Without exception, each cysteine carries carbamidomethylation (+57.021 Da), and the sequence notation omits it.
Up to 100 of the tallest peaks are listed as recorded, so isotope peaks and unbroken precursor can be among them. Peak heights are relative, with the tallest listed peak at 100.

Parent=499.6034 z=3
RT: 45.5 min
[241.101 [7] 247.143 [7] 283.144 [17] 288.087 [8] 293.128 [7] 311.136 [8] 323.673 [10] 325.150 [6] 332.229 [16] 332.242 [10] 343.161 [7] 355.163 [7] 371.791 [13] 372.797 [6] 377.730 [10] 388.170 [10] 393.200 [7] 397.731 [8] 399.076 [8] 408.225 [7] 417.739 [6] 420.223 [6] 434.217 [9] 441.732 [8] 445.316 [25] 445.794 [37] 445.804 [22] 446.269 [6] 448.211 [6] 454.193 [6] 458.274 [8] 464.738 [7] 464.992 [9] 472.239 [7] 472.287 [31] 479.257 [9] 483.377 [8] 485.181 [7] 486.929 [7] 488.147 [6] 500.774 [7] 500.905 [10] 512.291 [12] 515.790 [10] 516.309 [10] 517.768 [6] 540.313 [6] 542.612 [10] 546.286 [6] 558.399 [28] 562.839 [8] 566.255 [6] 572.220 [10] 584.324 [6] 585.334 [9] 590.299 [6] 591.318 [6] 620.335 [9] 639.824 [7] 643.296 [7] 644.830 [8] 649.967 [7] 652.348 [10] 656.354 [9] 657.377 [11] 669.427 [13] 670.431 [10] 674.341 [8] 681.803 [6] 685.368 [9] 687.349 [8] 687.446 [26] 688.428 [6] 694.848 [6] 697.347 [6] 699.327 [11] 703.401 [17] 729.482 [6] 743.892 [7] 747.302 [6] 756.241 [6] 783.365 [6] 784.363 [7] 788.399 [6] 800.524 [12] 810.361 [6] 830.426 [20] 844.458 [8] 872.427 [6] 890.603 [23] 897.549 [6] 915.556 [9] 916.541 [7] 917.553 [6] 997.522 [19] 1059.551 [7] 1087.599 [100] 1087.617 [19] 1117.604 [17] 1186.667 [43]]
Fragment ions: 332.229 y3, 445.316 y4, 558.399 y5, 687.446 y6, 800.524 y7, 915.556 y8, 458.274 y8^2, 515.790 y9^2, 1087.599 y10, 1186.667 y11, 311.136 b2, 810.361 b7, 669.427 y6-H2O, 897.549 y8-H2O, 585.334 y11-NH3^2, 293.128 b2-H2O, 283.144 a2, 670.431 y6-H2O+i
Match: YFVGDDLELLKGK
Confidence: near certain
Chemical formula: C70H109N15O21 | Theoretical neutral mass: 1495.7922 Da | Bonds covered: 9 of 12 | Protein's organism: Chryseobacterium nematophagum | Residues whose order the peaks leave open: Y1-F2, K11-K13

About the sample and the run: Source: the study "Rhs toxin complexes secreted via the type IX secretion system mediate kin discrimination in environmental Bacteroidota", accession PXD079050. Organism(s): Chryseobacterium nematophagum. Recorded for this sample: material: culture supernatant (secreted proteins); time: overnight culture; extract: TCA precipitation. The digest was prepared with trypsin. The spectra were recorded on timsTOF HT.